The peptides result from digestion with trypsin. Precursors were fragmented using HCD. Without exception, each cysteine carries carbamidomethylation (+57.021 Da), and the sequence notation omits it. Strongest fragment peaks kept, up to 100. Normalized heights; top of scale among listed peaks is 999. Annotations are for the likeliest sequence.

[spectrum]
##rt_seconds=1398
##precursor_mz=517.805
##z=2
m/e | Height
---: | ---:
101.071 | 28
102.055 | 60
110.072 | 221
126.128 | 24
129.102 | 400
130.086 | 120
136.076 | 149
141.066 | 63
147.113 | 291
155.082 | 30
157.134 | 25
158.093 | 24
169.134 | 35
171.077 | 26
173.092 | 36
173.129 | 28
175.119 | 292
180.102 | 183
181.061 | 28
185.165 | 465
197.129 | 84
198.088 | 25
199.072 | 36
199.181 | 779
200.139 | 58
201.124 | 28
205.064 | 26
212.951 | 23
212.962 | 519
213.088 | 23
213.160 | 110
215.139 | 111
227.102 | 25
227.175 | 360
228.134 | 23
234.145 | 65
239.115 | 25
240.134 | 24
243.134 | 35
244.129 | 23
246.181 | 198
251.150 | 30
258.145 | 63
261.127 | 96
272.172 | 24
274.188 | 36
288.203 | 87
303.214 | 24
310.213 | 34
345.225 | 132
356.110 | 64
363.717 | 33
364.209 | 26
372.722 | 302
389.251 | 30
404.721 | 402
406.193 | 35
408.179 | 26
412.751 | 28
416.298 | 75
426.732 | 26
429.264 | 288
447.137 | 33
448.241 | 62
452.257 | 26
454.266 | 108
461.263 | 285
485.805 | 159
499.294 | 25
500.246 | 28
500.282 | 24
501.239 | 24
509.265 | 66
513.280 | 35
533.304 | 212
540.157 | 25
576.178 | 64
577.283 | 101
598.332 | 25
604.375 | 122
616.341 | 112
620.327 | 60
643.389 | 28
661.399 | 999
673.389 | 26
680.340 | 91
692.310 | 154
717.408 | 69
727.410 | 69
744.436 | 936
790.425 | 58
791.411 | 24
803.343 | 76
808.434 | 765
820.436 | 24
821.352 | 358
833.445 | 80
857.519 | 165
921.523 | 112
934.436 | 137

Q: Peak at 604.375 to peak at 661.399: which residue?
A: The residue matching the gap of 57.024 is glycine (G), residue mass 57.021.

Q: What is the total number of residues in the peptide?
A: Residues: 9.

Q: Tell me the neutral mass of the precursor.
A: 1033.595 Da = 2 × (m/z − 1.00728).

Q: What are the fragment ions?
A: 147.113 y1 +K, 303.214 y2 +R, 416.298 y3 +L, 604.375 y5 +ST, 661.399 y6 +G, 808.434 y7 +M[Oxidation], 404.721 y7++, 921.523 y8 +L, 461.263 y8++, 227.175 b2 +IL, 129.102 y1-H2O, 130.086 y1-NH3, 643.389 y6-H2O, 744.436 y7-CH4SO, 790.425 y7-H2O, 791.411 y7-NH3, 372.722 y7-CH4SO++, 857.519 y8-CH4SO, 429.264 y8-CH4SO++, 452.257 y8-H2O++, 310.213 b3-CH4SO, 454.266 b5-CH4SO, 199.181 a2, 485.805 prec-CH4SO++

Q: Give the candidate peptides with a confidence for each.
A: ILM[Oxidation]GSTLRK
Conf.: 99%
Alternative assignments: none